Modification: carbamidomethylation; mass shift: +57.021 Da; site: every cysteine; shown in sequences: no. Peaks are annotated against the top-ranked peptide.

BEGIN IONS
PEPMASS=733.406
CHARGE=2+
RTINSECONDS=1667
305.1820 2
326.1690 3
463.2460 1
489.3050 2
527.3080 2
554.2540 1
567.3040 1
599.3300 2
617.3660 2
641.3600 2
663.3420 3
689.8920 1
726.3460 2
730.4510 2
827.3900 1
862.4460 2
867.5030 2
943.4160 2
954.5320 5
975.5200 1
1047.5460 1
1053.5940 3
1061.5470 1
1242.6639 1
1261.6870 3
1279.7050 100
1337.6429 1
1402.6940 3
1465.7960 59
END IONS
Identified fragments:
ion	m/z
y12	1279.71
y9	954.53
y10	1053.59
y12-H2O	1261.69
y3	305.18
y8	867.50
y6	617.37
y7	730.45
y5	489.31
y10++	527.31
y13++	689.89
Best match: SVPEVSHIQAIASK - confident
Elemental formula: C64H108N18O21
Monoisotopic mass: 1464.7936 Da
Share of listed intensity explained: 58%
Cleavages seen: 9 of 13
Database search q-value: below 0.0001
Source protein: Lipoprotein-releasing system permease protein (SAMN05444388_1112, A0A1M5T5Y6)
Residues: 94-107
Measured neutral mass: 1464.797 Da
Order not fixed by the main ion series: P3-E4, A10-I11, A12-K14

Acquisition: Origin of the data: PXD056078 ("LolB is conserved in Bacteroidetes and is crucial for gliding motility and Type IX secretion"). The sample is from Flavobacterium johnsoniae. The digest was prepared with trypsin. Spectrometer: timsTOF Pro.